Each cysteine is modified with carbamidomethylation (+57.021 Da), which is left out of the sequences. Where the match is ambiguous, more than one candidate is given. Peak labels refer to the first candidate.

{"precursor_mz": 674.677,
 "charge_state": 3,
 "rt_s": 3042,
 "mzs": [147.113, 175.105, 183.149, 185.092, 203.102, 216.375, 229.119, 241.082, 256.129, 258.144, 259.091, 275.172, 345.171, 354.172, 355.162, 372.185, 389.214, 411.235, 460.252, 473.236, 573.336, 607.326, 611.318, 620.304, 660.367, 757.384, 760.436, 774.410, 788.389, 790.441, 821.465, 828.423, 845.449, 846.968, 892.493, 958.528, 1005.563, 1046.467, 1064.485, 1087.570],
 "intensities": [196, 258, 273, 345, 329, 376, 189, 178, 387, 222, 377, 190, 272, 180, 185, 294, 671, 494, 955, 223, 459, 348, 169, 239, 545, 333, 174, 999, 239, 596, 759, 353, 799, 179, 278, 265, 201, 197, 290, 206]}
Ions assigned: 147.113: y1, 275.172: y2, 389.214: y3, 460.252: y4, 573.336: y5, 660.367: y6, 774.410: y7, 845.449: y8, 958.528: y9, 1087.570: y10, 203.102: b2, 473.236: b5, 620.304: b6, 1064.485: b10, 258.144: y2-NH3, 372.185: y3-NH3, 757.384: y7-NH3, 828.423: y8-NH3, 185.092: b2-H2O, 256.129: b3-H2O, 788.389: b8-H2O, 175.105: a2, 229.119: VE internal, 241.082: EE-H2O internal, 259.091: EE internal
Potential peptides:
- TTAAQFSVEELANSLANQK [near certain]
PTMs: none | Calculated monoisotopic mass: 2021.0065 Da | Explained intensity: 67% | Cleavages seen: 13 of 18 | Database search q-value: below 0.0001 | Measured neutral mass: 2021.009 Da | Residues the ladder does not order: A3-Q5, S7-E9

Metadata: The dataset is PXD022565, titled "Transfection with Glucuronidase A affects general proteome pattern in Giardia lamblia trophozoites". Biological source: Giardia duodenalis assemblage B. enzyme=trypsin. Acquisition details: instrument Q Exactive HF, fragmentation HCD.